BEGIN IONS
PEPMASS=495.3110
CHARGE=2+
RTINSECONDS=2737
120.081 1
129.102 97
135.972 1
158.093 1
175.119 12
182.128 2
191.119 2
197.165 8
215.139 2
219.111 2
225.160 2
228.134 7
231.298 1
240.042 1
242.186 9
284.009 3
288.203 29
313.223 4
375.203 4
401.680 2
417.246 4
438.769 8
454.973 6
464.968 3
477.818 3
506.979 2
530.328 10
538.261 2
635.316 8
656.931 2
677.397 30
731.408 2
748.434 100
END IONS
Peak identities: immonium F 120.08, y1-NH3 158.09, y1 175.12, int(AF-CO) 191.12, int(AF) 219.11, b2-NH3 225.16, b2 242.19, y2 288.20, b3 313.22, y3 417.25, y7²⁺ 438.77, y4 530.33, y5 677.40, y6-NH3 731.41, y6 748.43
Call: LKAFLELR - very high, 99%
Modifications: none; Formula: C47H80N12O11; Matched intensity: 58%; Protein: Transmembrane protein 168 (TMEM168, Q9H0V1); Observed mass: 988.607 Da

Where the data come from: The biological material was derived from Homo sapiens. Protease for the digest: trypsin. How were the ions fragmented? By HCD.